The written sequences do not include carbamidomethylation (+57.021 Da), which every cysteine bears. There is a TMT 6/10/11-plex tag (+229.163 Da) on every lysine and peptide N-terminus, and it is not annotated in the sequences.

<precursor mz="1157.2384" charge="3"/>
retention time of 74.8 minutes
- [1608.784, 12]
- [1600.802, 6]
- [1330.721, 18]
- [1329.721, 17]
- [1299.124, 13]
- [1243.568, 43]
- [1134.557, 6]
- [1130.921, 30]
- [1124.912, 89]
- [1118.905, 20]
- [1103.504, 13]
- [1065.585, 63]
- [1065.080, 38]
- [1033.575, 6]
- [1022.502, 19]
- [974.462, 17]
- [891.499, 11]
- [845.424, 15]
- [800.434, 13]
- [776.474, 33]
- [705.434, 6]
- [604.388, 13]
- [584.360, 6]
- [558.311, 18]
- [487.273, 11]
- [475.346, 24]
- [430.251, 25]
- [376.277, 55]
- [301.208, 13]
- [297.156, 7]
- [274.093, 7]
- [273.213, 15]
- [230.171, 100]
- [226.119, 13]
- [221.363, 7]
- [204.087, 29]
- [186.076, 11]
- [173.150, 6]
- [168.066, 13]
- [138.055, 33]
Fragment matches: 376.277 (y(1) +K), 475.346 (y(2) +V), 604.388 (y(3) +E), 705.434 (y(4) +T), 776.474 (y(5) +A), 891.499 (y(6) +D), 1033.575 (y(8) +AA), 1329.721 (y(11) +PQA), 1065.080 (y(16)^2), 301.208 (b(1) +A), 430.251 (b(2) +E), 487.273 (b(3) +G), 558.311 (b(4) +A), 845.424 (b(7) +GTE), 974.462 (b(8) +E), 1103.504 (b(9) +E), 1243.568 (b(11)-98), 1134.557 (b(18)-98^2), 273.213 (a(1)), 226.119 (internal-PQ), 297.156 (internal-PQA), 584.360 (internal-PKE), 800.434 (internal-PKESE), 230.171 (tag ion), 1065.585 (y(16)^2 isotope), 1330.721 (y(11) isotope)
Peptide: AEGAGTEEEGT(ph)PKESEPQAAADATEVK (98%)
Modified residues: phosphorylation on T11
Calculated monoisotopic mass: 3468.6754 Da
Matched intensity: 67%
Backbone bonds with an ion: 16 of 26
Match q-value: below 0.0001
Neutral mass: 3468.693 Da

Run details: In terms of species, the sample is from Mus musculus. enzyme=trypsin. Fragmentation was done with HCD.